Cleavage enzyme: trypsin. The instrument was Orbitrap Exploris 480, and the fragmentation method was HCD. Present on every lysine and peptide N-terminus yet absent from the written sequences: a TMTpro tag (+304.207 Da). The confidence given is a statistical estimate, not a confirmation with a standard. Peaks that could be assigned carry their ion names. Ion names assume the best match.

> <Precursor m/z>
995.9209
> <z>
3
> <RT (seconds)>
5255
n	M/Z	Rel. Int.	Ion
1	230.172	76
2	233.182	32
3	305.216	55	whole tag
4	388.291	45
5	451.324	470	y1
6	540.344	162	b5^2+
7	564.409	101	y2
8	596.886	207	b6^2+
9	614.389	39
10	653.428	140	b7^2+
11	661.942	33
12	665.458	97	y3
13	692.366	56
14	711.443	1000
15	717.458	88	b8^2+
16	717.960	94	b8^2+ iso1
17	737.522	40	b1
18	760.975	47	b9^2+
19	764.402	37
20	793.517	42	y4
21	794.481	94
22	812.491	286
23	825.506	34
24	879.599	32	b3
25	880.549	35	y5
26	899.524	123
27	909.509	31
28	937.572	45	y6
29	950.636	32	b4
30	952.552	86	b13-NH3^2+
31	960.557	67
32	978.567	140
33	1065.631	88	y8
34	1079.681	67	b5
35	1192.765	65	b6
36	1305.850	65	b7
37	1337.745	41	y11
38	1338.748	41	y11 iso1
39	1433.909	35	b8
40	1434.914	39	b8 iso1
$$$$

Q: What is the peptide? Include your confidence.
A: KAAAELLQSQGSQAGGSQTLK (secure)

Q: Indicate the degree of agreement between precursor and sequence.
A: With a calculated m/z of 995.9098, the error comes to +11.1 ppm.

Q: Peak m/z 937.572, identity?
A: At m/z 937.572: y6, corresponding to the last 6 residues (GSQTLK), charge 1+.